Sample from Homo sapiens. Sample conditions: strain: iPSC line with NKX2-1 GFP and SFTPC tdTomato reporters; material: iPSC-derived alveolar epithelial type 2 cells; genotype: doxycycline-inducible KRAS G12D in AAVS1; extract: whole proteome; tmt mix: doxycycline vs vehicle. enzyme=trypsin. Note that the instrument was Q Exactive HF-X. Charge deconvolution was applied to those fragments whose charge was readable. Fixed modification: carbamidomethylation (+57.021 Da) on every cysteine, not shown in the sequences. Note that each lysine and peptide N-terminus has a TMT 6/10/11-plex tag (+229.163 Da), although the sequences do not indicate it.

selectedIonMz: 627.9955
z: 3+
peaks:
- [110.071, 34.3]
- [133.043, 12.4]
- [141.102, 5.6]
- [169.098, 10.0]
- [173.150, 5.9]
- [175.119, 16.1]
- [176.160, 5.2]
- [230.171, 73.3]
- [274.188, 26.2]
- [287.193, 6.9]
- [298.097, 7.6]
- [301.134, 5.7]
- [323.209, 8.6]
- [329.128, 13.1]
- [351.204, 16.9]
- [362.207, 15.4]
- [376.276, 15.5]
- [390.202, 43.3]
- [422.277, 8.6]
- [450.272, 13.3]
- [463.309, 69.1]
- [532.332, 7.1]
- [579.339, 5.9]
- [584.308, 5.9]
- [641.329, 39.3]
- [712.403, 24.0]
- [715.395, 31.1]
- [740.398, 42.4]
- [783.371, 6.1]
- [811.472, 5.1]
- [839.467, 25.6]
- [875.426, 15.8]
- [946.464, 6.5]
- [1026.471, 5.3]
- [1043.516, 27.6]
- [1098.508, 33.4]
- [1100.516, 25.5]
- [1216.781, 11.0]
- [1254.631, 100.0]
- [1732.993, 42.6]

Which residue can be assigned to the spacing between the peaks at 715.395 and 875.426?
With a residue mass of 160.031, cysteine (C) with carbamidomethylation matches the gap of 160.031.

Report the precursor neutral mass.
1880.965 Da, i.e. (m/z − 1.00728) × 3.

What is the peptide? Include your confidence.
CPPGVVPACHN[Deamidated]SK (very strong)

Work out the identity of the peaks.
intact tag (230.171); y2 (463.309); b1 (390.202); b5 (740.398); b4 (641.329); Imm-H (110.071); y4 (715.395); y7 (1043.516); b6 (839.467); a5 (712.403); int(PPGV) (351.204); y5 (875.426); y1 (376.276); a1 (362.207); int(PPGVV) (450.272); int(PAC) (329.128); Imm-C(cam) (133.043); int(PA) (169.098); int(CH) (298.097); y6 (946.464); b3 (584.308); int(PA-28) (141.102); a6 (811.472)